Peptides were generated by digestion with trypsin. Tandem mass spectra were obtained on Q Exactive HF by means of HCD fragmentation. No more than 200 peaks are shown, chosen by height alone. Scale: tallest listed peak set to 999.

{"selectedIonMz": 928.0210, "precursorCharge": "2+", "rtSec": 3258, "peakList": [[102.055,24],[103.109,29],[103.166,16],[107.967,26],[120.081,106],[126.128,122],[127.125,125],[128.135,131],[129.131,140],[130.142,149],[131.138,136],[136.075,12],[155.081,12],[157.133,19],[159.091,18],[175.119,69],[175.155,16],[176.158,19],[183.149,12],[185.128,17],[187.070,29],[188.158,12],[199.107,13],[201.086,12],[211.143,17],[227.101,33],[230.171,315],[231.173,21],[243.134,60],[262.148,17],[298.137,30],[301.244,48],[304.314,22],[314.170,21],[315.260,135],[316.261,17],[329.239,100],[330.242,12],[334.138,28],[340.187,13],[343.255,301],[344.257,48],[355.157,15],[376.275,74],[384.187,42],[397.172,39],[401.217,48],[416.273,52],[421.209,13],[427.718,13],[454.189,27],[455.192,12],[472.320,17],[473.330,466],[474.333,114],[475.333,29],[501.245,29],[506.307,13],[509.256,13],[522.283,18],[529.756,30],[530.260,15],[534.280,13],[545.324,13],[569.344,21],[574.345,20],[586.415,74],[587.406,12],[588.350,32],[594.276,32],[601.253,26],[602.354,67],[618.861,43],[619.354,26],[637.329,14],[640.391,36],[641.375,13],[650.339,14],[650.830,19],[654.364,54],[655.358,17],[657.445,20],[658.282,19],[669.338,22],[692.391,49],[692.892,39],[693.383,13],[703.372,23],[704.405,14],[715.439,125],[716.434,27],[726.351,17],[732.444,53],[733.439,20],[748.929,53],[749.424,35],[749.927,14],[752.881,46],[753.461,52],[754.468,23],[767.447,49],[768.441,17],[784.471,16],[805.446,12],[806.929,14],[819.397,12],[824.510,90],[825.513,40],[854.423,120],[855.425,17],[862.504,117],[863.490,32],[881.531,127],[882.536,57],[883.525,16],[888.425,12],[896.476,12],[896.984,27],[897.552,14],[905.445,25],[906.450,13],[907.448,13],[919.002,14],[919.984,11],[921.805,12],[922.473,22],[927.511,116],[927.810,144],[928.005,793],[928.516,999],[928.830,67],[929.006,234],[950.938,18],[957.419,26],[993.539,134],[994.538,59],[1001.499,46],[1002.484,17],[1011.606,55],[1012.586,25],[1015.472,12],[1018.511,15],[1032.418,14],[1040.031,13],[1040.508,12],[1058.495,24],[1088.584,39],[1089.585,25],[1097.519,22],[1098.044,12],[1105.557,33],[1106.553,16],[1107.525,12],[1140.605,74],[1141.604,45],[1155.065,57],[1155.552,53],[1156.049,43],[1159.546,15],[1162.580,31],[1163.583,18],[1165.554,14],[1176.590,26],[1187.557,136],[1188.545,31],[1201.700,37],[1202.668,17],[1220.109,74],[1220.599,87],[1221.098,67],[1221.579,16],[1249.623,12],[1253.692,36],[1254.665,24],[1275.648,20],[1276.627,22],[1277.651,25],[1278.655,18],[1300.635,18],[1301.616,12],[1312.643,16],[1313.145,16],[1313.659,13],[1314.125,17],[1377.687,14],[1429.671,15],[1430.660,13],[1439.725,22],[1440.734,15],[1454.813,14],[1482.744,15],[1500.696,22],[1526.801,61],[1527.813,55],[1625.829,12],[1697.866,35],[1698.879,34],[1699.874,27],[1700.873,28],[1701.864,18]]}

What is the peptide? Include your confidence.
[TMT6plex]-VSWLFPELPGVPER
Estimated probability: 99%

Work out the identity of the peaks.
175.119 = y1, 401.217 = y3, 654.364 = y6, 767.447 = y7, 896.476 = y8, 993.539 = y9, 1140.605 = y10, 1253.692 = y11, 1526.801 = y13, 329.239 = b1, 416.273 = b2, 602.354 = b3, 715.439 = b4, 862.504 = b5, 1088.584 = b7, 1201.700 = b8, 1454.813 = b11, 384.187 = y3-NH3, 637.329 = y6-NH3, 301.244 = a1, 919.002 = prec-H2O²⁺, 340.187 = int PEL, 102.055 = imm. E, 120.081 = imm. F, 159.091 = imm. W, 230.171 = whole tag, 126.128 = tag reporter, 127.125 = tag reporter, 128.135 = tag reporter, 129.131 = tag reporter, 130.142 = tag reporter, 131.138 = tag reporter, 231.173 = whole tag+i, 330.242 = b1+i, 994.538 = y9+i, 1089.585 = b7+i, 1141.604 = y10+i, 1527.813 = y13+i

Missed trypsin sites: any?
Missed cleavages: none.